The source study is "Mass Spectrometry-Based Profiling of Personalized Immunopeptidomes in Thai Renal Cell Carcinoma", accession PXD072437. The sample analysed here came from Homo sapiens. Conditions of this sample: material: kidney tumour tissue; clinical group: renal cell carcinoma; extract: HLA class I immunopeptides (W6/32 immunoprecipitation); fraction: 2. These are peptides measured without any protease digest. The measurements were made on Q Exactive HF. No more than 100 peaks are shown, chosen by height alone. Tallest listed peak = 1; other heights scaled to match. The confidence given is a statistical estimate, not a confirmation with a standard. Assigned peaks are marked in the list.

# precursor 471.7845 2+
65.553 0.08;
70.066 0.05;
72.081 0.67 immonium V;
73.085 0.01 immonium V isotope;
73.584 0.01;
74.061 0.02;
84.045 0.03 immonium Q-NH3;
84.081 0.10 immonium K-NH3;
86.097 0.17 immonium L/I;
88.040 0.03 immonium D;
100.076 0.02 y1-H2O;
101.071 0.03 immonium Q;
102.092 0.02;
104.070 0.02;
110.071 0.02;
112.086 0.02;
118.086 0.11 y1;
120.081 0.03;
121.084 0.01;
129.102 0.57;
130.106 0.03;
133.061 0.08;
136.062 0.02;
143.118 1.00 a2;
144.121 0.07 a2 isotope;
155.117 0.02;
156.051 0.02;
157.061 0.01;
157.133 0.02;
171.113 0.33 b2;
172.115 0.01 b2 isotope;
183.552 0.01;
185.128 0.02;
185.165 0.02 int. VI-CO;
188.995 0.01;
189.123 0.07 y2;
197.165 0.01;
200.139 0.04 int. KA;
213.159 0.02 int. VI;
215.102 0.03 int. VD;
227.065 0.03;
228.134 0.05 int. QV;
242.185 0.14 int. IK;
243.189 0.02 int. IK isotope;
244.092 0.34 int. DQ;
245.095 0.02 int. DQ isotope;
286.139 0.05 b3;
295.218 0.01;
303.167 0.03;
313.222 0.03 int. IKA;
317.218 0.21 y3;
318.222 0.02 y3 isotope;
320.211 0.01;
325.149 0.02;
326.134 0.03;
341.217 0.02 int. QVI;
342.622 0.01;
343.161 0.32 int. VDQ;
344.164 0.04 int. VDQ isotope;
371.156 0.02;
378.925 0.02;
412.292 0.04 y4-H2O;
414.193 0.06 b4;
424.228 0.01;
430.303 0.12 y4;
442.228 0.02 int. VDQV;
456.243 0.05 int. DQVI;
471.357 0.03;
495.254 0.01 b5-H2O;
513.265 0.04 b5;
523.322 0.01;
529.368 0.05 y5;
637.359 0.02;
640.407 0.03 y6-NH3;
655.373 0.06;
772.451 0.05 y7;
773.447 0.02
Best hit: AVDQVIKAV (almost certain)
Modified residues: none | Monoisotopic mass: 941.5546 Da | Precursor mass error: -0.1 ppm | Intensity explained: 75% | Bond coverage: 7 of 8 | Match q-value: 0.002